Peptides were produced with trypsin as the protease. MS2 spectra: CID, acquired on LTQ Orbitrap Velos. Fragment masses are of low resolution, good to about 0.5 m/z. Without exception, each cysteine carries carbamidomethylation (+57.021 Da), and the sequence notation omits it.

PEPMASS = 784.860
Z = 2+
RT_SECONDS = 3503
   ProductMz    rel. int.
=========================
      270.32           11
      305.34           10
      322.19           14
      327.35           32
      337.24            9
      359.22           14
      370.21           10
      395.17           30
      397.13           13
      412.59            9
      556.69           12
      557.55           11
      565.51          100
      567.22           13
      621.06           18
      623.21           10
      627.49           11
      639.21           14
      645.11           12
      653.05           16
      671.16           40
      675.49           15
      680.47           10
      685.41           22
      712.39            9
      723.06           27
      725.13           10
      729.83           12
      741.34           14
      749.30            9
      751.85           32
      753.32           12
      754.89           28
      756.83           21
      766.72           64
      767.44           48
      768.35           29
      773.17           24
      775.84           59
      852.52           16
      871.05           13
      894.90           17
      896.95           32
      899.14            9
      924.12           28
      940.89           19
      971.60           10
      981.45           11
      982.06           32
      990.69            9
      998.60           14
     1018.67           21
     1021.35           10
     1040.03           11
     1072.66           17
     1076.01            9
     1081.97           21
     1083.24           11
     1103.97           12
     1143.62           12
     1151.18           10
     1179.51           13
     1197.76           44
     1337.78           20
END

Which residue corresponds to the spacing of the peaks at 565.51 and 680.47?
Delta = 114.96; match: aspartate (D) (residue mass 115.03).

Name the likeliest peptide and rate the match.
GAGWDTSITDFWGR (confidence 98%)

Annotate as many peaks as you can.
565.51,y4
775.84,parent-H2O(2+)
1197.76,y10
1337.78,b12
675.49,b7
680.47,y5

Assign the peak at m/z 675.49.
The identity of the m/z 675.49 peak is b7: the first 7 residues (GAGWDTS), charge 1+.

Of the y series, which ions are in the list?
y4, y5 and y10.

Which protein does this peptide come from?
Lysophospholipase (BN1723_005764, A0A0G4NAZ8), residues 244 to 257 (not unique: other genes encoding it, 2).